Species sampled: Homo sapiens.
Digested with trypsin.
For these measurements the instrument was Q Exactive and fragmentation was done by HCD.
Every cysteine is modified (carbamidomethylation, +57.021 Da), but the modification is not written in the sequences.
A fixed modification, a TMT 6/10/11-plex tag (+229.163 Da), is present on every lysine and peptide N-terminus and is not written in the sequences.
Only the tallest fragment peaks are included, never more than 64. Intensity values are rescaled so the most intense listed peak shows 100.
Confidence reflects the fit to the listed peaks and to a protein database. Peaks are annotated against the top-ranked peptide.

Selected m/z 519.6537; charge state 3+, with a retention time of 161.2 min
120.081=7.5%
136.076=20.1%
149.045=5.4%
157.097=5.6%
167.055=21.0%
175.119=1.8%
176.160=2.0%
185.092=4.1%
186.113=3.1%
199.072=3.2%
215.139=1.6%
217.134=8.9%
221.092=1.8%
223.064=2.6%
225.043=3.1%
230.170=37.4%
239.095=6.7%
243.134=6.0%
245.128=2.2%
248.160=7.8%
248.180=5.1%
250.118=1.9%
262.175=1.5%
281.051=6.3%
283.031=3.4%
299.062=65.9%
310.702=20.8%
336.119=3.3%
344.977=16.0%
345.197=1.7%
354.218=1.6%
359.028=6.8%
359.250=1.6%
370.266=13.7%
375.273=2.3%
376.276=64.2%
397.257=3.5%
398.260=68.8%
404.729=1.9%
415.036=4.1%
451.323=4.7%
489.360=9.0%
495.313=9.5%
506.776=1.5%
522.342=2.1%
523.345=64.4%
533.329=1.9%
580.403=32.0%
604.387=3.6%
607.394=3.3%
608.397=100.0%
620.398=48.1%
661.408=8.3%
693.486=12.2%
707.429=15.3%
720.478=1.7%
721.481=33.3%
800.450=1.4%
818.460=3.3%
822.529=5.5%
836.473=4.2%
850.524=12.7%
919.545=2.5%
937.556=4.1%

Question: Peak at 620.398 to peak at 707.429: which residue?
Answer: The spacing comes out at 87.031. That corresponds to serine (S), residue mass 87.032.

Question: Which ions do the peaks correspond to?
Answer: Imm-F = 120.08, int. SP-CO = 157.10, int. SP = 185.09, int. LE-CO = 215.14, int. PF-CO = 217.13, cleaved tag = 230.17, int. LE = 243.13, int. PF = 245.13, y2++ = 262.18, y3++ = 310.70, y4++ = 354.22, y1-NH3+ = 359.25, a2+ = 370.27, y1+ = 376.28, b2+ = 398.26, b3+ = 495.31, y2+ = 523.35, a4+ = 580.40, b4+ = 608.40, y3+ = 620.40, a5+ = 693.49, y4+ = 707.43, b5+ = 721.48, y5-H2O+ = 818.46, a6+ = 822.53, y5+ = 836.47, b6+ = 850.52, b7-H2O+ = 919.55, b7+ = 937.56

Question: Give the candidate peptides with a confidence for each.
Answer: PAPLLESPFK, probability 99%

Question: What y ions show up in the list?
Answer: y1, y2, y3, y4 and y5.

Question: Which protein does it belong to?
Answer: AP-3 complex subunit beta-1 (AP3B1, O00203), residues 603 to 612.

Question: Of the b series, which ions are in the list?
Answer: b2, b3, b4, b5, b6 and b7.

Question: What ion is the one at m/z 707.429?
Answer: Peak m/z 707.429 -> y4+: the last 4 residues (SPFK), charge 1+.